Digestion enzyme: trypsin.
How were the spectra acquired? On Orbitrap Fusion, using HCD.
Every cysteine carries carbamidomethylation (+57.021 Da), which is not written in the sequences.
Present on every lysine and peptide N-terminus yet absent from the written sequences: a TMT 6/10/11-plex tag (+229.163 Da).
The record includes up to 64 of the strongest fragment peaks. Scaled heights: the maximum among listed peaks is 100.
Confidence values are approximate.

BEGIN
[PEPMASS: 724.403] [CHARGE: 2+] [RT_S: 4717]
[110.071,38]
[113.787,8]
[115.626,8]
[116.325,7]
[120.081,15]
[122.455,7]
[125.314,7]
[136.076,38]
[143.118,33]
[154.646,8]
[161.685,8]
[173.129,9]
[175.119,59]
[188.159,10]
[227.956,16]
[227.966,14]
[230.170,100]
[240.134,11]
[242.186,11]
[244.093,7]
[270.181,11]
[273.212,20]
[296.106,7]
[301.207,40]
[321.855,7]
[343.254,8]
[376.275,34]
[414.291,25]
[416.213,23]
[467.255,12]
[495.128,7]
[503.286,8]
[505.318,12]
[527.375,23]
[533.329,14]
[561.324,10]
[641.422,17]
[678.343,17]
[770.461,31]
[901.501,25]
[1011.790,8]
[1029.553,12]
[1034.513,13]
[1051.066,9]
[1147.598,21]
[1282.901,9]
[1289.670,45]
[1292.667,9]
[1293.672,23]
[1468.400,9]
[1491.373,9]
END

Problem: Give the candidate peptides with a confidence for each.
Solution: AILNEMQMIR (99%)

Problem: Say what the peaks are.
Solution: y1 (175.12), tag ion (230.17), a1 (273.21), b1 (301.21), b2 (414.29), b3 (527.38), b4 (641.42), y5 (678.34), b5 (770.46), b6 (901.50), b7 (1029.55), y8 (1034.51), y9 (1147.60)

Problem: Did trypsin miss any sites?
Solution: Missed sites: 0.

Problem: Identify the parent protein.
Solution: Centrosome-associated protein Alms1a (Alms1a, Q5BI31), residues 1211 to 1220 (not unique: other genes encoding it, 1).